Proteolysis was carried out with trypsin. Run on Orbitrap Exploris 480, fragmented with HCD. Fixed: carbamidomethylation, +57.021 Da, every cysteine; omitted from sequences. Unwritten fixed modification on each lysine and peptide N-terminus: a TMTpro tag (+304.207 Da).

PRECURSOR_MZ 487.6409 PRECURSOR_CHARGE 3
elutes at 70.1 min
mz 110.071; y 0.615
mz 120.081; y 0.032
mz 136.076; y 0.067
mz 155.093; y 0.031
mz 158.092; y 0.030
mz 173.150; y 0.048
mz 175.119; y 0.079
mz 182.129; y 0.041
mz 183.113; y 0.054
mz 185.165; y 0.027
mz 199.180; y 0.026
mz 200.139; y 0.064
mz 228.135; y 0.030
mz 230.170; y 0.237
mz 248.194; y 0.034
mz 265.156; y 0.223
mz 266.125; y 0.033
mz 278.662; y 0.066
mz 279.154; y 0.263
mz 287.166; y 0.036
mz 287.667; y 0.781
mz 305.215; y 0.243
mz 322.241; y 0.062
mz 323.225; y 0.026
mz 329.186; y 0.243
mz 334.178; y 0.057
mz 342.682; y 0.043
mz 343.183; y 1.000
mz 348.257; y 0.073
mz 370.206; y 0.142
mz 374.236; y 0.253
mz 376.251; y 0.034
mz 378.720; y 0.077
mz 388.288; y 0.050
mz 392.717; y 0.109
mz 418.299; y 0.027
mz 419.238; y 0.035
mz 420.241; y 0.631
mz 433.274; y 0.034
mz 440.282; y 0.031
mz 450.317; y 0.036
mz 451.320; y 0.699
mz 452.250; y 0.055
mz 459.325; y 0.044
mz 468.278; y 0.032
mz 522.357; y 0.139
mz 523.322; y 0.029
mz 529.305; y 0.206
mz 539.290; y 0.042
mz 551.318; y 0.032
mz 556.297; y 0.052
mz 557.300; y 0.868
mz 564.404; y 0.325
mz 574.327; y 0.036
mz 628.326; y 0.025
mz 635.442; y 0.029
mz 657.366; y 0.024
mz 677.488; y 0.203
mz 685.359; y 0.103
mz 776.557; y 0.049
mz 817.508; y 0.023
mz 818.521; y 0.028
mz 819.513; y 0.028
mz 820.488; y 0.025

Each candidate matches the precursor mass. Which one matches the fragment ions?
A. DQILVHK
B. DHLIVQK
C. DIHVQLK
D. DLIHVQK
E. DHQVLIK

E. b and y ion matches: 2 for A, 4 for B, 3 for C, 2 for D and 10 for E.

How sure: 99%
Peak assignments: 451.320: y1; 564.404: y2; 677.488: y3; 776.557: y4; 420.241: b1; 557.300: b2; 279.154: b2^2; 685.359: b3; 343.183: b3^2; 392.717: b4^2; 539.290: b2-H2O; 334.178: b3-H2O^2; 529.305: a2; 657.366: a3; 200.139: int QV-CO; 228.135: int QV; 266.125: int HQ; 110.071: immonium H; 305.215: whole tag